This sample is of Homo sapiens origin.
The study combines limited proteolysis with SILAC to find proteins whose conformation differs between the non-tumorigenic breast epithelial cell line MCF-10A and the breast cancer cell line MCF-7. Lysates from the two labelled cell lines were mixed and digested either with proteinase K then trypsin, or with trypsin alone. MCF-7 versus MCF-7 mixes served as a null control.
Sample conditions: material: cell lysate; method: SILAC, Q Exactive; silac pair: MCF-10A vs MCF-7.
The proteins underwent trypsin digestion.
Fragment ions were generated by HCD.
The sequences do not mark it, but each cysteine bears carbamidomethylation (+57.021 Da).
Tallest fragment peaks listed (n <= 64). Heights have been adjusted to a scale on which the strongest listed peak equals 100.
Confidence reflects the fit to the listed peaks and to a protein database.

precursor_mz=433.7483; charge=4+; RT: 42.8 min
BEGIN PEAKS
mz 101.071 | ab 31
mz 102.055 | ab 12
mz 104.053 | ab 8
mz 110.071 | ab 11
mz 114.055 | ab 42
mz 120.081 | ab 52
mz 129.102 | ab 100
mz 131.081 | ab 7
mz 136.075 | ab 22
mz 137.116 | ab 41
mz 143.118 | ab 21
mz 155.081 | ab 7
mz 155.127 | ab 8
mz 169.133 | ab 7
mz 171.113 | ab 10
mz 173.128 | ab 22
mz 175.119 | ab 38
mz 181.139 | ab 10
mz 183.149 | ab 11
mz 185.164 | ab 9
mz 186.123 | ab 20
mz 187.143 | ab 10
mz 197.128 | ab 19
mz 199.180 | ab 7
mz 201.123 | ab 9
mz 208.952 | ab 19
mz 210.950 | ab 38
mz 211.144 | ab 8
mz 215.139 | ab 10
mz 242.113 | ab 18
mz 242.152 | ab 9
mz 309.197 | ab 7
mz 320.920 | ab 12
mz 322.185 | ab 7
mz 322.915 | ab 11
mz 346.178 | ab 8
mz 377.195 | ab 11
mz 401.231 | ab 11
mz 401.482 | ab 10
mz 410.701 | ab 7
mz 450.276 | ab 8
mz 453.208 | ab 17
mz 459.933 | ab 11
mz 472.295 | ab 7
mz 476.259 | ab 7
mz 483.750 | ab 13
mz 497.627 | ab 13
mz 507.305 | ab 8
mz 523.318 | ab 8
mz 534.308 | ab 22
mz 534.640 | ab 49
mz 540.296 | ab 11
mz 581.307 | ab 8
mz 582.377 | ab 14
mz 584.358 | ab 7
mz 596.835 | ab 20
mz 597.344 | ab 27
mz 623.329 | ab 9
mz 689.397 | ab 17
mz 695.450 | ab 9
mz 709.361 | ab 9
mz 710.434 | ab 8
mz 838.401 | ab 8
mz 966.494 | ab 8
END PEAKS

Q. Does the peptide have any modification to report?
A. Yes - acetylation on the N-terminus.

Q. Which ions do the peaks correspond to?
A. 175.119 [y1] | 453.208 [y3] | 581.307 [y4] | 709.361 [y5] | 838.401 [y6] | 966.494 [y7] | 483.750 [y7^2+] | 540.296 [y8^2+] | 596.835 [y9^2+] | 689.397 [y11^2+] | 459.933 [y11^3+] | 497.627 [y12^3+] | 114.055 [b1] | 242.113 [b2] | 346.178 [y5-H2O^2+] | 410.701 [y6-H2O^2+] | 101.071 [Q immonium] | 102.055 [E immonium] | 136.075 [Y immonium]

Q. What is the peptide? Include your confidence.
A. [+42.0106]-AQLGKLLKEQKYDR - confident, 99%

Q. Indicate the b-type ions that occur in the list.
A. b1 and b2.

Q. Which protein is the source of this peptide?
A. NEDD8-activating enzyme E1 regulatory subunit (NAE1, Q13564), residues 2 to 15.